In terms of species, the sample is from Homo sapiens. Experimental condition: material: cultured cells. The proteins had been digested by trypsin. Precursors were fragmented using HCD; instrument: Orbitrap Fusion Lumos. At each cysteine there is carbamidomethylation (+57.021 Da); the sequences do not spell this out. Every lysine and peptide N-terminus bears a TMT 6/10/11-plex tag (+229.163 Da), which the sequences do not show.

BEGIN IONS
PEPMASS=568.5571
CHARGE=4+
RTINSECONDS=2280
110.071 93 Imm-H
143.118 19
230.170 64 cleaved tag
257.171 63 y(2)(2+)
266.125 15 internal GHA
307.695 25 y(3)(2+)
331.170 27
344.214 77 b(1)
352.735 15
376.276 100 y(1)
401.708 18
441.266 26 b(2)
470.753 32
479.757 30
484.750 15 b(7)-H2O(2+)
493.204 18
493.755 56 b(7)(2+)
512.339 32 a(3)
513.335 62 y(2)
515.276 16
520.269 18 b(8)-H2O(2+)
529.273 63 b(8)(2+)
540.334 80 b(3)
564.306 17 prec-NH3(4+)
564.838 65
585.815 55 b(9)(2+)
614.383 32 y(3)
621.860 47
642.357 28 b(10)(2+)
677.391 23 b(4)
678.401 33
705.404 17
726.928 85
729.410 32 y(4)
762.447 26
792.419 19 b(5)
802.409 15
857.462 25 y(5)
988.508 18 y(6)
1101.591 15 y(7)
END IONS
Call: NPVHN[Deamidated]GHALLMQDTHK (high, 98%)
Mass error: -0.1 ppm
Bonds covered: 14 of 15
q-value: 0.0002
Protein match: Bifunctional 3'-phosphoadenosine 5'-phosphosulfate synthase 1 (PAPSS1, O43252)
Residues: 422-437
Species: Homo sapiens
Order not fixed by the main ion series: G6-H7